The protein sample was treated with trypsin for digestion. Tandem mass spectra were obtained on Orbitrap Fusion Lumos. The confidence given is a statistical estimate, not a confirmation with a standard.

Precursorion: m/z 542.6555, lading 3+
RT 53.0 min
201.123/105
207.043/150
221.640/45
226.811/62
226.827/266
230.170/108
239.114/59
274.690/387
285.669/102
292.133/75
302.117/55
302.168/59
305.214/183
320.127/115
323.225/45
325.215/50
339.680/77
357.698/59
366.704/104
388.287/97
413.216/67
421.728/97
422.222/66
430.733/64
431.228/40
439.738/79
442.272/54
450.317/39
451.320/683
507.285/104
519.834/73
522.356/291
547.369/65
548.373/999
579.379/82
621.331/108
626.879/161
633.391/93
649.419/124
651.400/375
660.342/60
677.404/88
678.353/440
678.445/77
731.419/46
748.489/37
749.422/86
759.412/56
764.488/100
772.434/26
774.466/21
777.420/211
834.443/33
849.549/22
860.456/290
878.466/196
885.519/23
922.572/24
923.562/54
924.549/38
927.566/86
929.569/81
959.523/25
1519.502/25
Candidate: (+304.21)-W(+15.99)NGVTVTPK(+304.21)
Chance of being right: 90%
Other candidates: n/a
PTMs: a TMTpro tag on the N-terminus, oxidation on W1 and a TMTpro tag on K9; Intensity explained: 52%; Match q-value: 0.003; Observed mass: 1624.945 Da; Order not shown by the fragments: none
Annotation:
* 201.123 = int VT
* 274.690 = y2^2
* 302.168 = int TVT
* 305.214 = tag ion
* 325.215 = y3^2
* 451.320 = y1
* 507.285 = b1
* 548.373 = y2
* 621.331 = b2
* 649.419 = y3
* 660.342 = b3-18
* 678.353 = b3
* 748.489 = y4
* 749.422 = a4
* 759.412 = b4-18
* 777.420 = b4
* 860.456 = b5-18
* 878.466 = b5
* 959.523 = b6-18